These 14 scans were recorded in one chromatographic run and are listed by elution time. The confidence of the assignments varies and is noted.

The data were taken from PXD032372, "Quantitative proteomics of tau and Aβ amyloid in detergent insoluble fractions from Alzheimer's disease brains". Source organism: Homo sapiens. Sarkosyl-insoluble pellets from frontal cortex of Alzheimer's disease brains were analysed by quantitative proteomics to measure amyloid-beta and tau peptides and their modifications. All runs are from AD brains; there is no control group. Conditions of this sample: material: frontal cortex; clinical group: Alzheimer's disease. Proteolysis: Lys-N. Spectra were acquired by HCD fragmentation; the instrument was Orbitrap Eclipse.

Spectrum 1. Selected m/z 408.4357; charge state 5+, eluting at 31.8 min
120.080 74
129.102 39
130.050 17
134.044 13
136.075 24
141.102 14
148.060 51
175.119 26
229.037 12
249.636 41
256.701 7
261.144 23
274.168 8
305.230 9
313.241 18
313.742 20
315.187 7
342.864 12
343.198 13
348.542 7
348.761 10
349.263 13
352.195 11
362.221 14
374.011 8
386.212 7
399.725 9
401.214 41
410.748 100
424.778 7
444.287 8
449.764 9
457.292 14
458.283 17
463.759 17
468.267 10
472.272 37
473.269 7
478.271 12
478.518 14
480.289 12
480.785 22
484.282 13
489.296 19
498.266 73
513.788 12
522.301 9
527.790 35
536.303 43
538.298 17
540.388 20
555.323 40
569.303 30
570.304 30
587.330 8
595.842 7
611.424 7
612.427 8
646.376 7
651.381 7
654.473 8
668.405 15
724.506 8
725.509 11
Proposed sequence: KSRSSRAGLQFPVGRVHR
Estimated confidence: good, 90%
Other contenders: none close
Molecular formula: C87H148N34O23 | Stretches of unproven order: K1-L9, V13-H17
Annotated peaks: 410.748: y7++, 120.080: Imm-F, 536.303: b10++, 401.214: internal-FPVG, 472.272: b9++, 527.790: b10-NH3++, 175.119: y1+, 463.759: b9-NH3++, 362.221: y6++, 484.282: y8++, 274.168: y7+++, 646.376: internal-PVGRVH, 315.187: b9+++

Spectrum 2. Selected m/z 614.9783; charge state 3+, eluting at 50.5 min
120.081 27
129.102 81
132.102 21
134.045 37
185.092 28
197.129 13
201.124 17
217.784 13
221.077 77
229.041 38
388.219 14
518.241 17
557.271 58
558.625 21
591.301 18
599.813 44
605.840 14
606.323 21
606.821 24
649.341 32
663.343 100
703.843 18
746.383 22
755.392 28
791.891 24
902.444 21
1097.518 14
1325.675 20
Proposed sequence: KGASGTREDPNLVPSISN(+0.98)
Estimated confidence: good, 90%
Other contenders: none close
Molecular formula: C76H127N23O30 | Protein's organism: Homo sapiens | Stretches of unproven order: K1-D9, P10-N11, L12-V13, P14-S15
Annotated peaks: 663.343: b13++, 221.077: y2+, 557.271: b11++, 134.045: y1+, 185.092: internal-PS, 755.392: b15++, 746.383: b15-H2O++, 902.444: b9+, 1325.675: b13+, 201.124: internal-SI, 518.241: y5+, 197.129: internal-VP

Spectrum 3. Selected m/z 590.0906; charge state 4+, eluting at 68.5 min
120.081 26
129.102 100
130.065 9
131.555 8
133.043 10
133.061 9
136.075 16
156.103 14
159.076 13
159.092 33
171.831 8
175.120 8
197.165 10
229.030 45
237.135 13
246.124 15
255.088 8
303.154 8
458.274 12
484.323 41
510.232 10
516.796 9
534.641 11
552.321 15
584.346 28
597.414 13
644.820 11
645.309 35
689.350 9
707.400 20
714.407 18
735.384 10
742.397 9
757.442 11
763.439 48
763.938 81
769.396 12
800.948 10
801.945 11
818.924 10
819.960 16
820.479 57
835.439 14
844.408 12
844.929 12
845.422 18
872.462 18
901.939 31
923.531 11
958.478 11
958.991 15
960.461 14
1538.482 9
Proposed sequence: KQIAADKQYK(+42.05)GIVDC(+57.02)IVRIP
Estimated confidence: speculative, 25%
Other contenders: KQIAADK(+42.05)QYKGIVDC(+57.02)IVRIP, speculative, 10%
The site of the modification is ambiguous.
Annotated peaks, taking the likeliest candidate: 484.323: y4+, 120.081: b2-H2O++, 872.462: y7+, 136.075: Imm-Y, 597.414: y5+, 757.442: y6+, 923.531: y15++, 801.945: y13++, 800.948: b14++, 133.043: Imm-C(cam)

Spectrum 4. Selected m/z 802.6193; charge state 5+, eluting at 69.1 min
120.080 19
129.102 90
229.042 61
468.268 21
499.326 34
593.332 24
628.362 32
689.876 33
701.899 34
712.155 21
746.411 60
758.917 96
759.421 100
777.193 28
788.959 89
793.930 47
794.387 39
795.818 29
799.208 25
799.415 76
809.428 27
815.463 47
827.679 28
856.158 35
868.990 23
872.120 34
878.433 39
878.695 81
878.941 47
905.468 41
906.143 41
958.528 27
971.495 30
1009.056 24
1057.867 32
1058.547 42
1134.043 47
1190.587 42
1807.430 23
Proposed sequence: KKIEPELDGSAQVTSHDASTN(+0.98)GLINFIKQQREARVQ
Estimated confidence: fair, 75%
Other contenders: KKIEPELDGSAQ(+0.98)VTSHDASTNGLINFIKQQREARVQ, speculative, 5%
The site of the modification is ambiguous.
Protein's organism: Homo sapiens
Annotated peaks, taking the likeliest candidate: 759.421: y12++ 13C, 758.917: y12++, 129.102: b2++, 799.415: precursor-NH3^5 13C, 1134.043: b22++, 815.463: y13++, 1190.587: b23++, 872.120: y23+++, 701.899: y11++, 499.326: b4+, 689.876: b13-NH3++, 628.362: y10++, 1057.867: y29+++, 971.495: y26+++, 809.428: y21+++, 799.208: precursor-NH3^5, 468.268: y11+++, 120.080: Imm-F

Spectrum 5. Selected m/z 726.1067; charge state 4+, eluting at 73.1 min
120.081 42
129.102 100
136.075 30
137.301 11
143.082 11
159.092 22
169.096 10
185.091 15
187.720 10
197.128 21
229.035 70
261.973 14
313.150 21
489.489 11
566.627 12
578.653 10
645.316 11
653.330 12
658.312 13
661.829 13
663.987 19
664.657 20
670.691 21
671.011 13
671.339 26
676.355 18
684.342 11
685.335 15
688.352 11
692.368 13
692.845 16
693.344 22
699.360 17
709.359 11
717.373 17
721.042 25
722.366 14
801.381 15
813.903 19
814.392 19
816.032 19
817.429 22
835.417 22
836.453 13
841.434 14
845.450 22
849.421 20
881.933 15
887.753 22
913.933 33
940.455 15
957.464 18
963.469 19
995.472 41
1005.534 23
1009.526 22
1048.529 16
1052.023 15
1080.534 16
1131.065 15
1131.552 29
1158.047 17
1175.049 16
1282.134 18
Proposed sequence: AAVPSGASTGIYEALELRDNDKTRYM(+15.99)G
Estimated confidence: good, 90%
Other contenders: none close
Molecular formula: C123H197N35O44S | Protein's organism: Homo sapiens | Stretches of unproven order: V3-P4, S5-S8, L15-E16, L17-G27
Annotated peaks: 995.472: y16++, 913.933: y15++, 136.075: Imm-Y, 817.429: y14-CH4SO++, 693.344: y11++ 13C, 849.421: y14++, 663.987: y16+++, 813.903: y13++, 1282.134: y23++, 1048.529: y18-CH4SO++, 692.845: y11++, 1080.534: y18++, 1131.065: y19++, 1052.023: y17++, 566.627: y14+++, 143.082: b2+

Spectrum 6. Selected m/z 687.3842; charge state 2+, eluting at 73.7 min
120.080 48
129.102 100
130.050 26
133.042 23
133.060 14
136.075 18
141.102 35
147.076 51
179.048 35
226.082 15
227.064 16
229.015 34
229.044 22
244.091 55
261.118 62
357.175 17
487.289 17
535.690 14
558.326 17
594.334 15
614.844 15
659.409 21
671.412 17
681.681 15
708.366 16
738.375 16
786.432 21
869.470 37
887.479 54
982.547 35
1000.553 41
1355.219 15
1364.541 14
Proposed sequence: unassigned

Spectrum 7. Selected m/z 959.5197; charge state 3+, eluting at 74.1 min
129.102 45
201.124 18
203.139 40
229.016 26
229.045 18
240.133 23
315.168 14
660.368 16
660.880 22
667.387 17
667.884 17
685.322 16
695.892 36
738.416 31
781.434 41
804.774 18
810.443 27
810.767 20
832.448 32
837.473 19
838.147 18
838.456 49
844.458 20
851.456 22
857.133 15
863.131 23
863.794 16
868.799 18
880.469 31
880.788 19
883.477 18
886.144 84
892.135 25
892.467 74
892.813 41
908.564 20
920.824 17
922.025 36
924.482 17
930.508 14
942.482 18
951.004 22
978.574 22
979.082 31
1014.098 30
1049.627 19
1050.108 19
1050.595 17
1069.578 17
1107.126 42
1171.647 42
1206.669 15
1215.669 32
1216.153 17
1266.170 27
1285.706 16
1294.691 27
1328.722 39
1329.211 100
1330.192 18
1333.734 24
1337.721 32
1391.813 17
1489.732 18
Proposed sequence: KELSDIAH(+57.02)RIVAPGKGILAADESTGSIA
Estimated confidence: speculative, 15%
Other contenders: KE(+57.02)LSDIAHRIVAPGKGILAADESTGSIA, speculative, 15%; KELSD(+57.02)IAHRIVAPGKGILAADESTGSIA, speculative, 5%
The site of the modification is ambiguous.
Annotated peaks, taking the likeliest candidate: 1329.211: b26-NH3++, 1107.126: b21++, 1171.647: b22++, 203.139: y2+, 1328.722: b26-H2O++, 695.892: b12++, 922.025: b17++, 1337.721: b26++, 979.082: b18++ 13C, 1014.098: b19++, 240.133: b2-H2O+, 978.574: b18++, 1049.627: b20++, 1285.706: b25-NH3++, 660.368: b11++, 1206.669: b23-NH3++

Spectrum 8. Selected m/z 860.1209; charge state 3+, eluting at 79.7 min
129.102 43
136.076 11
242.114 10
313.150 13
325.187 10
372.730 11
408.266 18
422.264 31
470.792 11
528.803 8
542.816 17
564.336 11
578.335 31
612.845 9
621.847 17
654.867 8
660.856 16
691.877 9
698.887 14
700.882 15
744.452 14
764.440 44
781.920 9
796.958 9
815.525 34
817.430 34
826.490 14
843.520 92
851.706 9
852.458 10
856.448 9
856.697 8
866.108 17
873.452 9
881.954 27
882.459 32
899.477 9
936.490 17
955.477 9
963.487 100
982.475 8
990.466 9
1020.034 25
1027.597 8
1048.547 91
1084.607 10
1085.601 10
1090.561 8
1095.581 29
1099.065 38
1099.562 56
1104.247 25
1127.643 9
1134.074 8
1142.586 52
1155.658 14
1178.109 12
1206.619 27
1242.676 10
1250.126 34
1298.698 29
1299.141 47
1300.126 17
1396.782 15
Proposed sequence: KGLFRAAVPSGASTGIYEALELRDG
Estimated confidence: good, 90%
Other contenders: none close
Molecular formula: C114H184N32O36 | Protein's organism: Homo sapiens | Stretches of unproven order: G2-A7, T14-G15, I16-G25
Annotated peaks: 843.520: b8+, 815.525: a8+, 817.430: y24+++, 578.335: b12++, 422.264: b8++, 542.816: b11++, 621.847: b13++, 700.882: b15++, 826.490: b8-NH3+, 1155.658: b12+, 744.452: b7+, 313.150: internal-PSGA, 470.792: b9++, 136.076: Imm-Y, 372.730: b7++, 1085.601: b11+ 13C, 242.114: internal-PSG, 1084.607: b11+, 1242.676: b13+, 612.845: b13-H2O++, 691.877: b15-H2O++, 1027.597: b10+

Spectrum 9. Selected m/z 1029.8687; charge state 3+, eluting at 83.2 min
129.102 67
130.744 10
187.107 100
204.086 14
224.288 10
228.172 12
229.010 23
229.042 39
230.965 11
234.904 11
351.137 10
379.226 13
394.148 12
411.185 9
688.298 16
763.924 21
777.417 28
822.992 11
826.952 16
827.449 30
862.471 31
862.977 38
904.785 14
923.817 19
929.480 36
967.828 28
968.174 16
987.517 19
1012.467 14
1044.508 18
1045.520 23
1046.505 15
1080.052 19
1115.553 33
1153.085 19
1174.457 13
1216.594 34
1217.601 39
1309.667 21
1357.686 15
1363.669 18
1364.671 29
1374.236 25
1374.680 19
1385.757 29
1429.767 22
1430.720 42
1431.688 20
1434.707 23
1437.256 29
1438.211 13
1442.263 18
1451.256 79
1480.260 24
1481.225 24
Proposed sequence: KVLENAEGARTTPSVVAFTADGERLVGMPA via the M+1 peak
Estimated confidence: fair, 65%
Other contenders: KVLEN(+0.98)AEGARTTPSVVAFTADGERLVGMPA, speculative, 15%
Deamidation and a 13C precursor both add about 1 Da.
Annotated peaks, taking the likeliest candidate: 187.107: y2+, 1217.601: y12+ 13C, 862.977: b17++ 13C, 929.480: y9+, 1216.594: y12+, 1115.553: y11+, 862.471: b17++, 827.449: b16++ 13C, 1364.671: y27-H2O++, 777.417: b15++, 1434.707: y14+, 1045.520: y10+ 13C, 1044.508: y10+, 1363.669: y13+, 826.952: b16++, 228.172: b2+

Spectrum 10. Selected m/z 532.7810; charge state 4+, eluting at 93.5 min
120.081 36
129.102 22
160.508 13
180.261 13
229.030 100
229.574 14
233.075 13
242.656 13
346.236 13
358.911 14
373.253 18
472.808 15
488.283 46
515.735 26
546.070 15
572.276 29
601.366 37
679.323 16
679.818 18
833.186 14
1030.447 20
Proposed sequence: KGH(+57.02)YTEGAELVDAVLDVVR
Estimated confidence: speculative, 15%
Other contenders: KGHYTEGAE(+57.02)LVDAVLDVVR, speculative, 10%; KGHYTE(+57.02)GAELVDAVLDVVR, speculative, 10%
The site of the modification is ambiguous.
Annotated peaks, taking the likeliest candidate: 488.283: y4+, 601.366: y5+, 572.276: b10++, 515.735: b9++, 373.253: y3+, 679.323: b12++

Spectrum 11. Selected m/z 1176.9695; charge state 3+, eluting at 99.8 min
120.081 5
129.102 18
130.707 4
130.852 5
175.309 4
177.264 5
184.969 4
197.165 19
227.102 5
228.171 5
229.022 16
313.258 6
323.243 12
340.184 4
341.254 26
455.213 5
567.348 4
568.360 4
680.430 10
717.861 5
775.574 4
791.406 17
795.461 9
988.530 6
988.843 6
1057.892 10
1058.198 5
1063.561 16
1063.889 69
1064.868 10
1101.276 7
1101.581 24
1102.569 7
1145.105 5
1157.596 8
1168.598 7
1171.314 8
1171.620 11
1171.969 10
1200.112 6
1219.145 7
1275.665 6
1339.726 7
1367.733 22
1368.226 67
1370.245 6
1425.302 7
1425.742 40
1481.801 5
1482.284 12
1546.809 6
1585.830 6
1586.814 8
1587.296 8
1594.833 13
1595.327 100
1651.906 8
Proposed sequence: KVIPELN(+0.98)GKLTGMAFRVPTANVSVVDLTC(+57.02)RLE
Estimated confidence: speculative, 35%
Other contenders: KVIPELNGKLTGMAFRVPTAN(+0.98)VSVVDLTC(+57.02)RLE, speculative, 20%
The site of the modification is ambiguous.
Annotated peaks, taking the likeliest candidate: 1368.226: y25++ 13C, 341.254: b3+, 1367.733: y25++, 791.406: y6+, 1594.833: y29++, 323.243: b3-H2O+, 680.430: b6+, 795.461: b7+, 1171.314: precursor-NH3+++, 1585.830: y29-H2O++, 313.258: a3+, 1481.801: y27++, 120.081: Imm-F, 228.171: b2+, 567.348: b5+

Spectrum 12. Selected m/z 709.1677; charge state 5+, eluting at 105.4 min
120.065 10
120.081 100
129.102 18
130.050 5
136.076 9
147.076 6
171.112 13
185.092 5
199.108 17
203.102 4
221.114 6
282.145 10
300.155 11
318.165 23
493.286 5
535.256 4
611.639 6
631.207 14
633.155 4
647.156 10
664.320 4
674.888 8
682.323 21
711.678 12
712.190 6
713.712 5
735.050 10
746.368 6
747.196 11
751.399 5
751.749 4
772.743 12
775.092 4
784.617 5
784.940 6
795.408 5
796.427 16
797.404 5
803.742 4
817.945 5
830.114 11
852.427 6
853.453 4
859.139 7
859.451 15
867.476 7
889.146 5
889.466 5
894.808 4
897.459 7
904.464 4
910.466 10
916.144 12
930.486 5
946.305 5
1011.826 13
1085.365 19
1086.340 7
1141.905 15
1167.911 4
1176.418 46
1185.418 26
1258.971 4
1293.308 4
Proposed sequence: KMSSTFIGNSTAIQELFKRISEQFTAM(+15.99)FRR via the M+1 peak
Estimated confidence: good, 85%
Other contenders: none close
Molecular formula: C156H250N44O46S2 | Protein's organism: Homo sapiens | Stretches of unproven order: K1-T5, N9-S10, Q14-I20, S21-F24, T25-R30
Annotated peaks: 120.081: Imm-F, 682.323: b6+, 796.427: y19+++, 916.144: y23+++, 772.743: y18+++, 830.114: y20+++, 735.050: y17+++, 852.427: b8+, 797.404: y6+, 795.408: b7+, 535.256: b5+, 751.749: b20+++, 664.320: b6-H2O+

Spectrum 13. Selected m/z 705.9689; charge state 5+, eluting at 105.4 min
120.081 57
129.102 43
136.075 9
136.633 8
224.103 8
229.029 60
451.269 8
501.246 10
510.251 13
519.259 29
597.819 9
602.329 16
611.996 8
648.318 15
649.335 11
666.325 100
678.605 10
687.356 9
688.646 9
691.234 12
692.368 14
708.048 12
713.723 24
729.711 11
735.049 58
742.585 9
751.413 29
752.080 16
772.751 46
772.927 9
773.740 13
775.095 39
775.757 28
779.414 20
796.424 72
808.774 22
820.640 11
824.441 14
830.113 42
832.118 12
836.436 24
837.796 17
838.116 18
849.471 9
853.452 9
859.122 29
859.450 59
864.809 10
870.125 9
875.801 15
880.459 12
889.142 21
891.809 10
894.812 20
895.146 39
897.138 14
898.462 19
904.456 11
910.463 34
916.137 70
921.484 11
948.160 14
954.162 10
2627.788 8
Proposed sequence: KMSATFIGNSTAIQELFKRISEQFTAM(+15.99)FRR via the M+1 peak
Estimated confidence: good, 90%
Other contenders: none close
Molecular formula: C156H250N44O45S2 | Stretches of unproven order: K1-T5, E15-R30
Annotated peaks: 666.325: b6+, 796.424: y19+++, 916.137: y23+++, 859.450: y21+++ 13C, 735.049: y17+++, 120.081: Imm-F, 772.751: y18+++, 830.113: y20+++, 519.259: b5+, 859.122: y21+++, 836.436: b8+, 779.414: b7+, 648.318: b6-H2O+, 897.138: y22+++, 692.368: y16+++, 510.251: b10-H2O++, 501.246: b5-H2O+

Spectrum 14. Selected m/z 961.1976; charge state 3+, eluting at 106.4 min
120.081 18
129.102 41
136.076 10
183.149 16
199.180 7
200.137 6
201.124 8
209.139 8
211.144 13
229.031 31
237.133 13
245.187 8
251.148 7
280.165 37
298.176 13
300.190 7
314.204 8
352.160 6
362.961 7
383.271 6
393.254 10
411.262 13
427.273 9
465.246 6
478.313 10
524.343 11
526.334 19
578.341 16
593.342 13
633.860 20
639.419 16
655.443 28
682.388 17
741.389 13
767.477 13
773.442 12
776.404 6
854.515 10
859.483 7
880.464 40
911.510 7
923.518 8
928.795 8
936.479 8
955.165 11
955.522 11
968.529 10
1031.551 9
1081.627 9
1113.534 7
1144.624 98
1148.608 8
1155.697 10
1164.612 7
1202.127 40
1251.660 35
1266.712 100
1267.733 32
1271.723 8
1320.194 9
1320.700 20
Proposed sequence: KLHVDPENFRLLGNVLVC(+57.02)VLARNFG via the M+1 peak
Estimated confidence: good, 90%
Other contenders: none close
Molecular formula: C130H210N38O34S | Protein's organism: Homo sapiens | Stretches of unproven order: K1-L2, P6-V15, C18-G25
Annotated peaks: 1144.624: y20++, 1202.127: y21++, 880.464: y23+++, 1251.660: y22++, 1320.700: y23++ 13C, 120.081: Imm-F, 593.342: b5+, 478.313: b4+, 1320.194: y23++, 1148.608: y10+, 936.479: y8+, 923.518: b16++, 465.246: internal-LHVD, 352.160: internal-HVD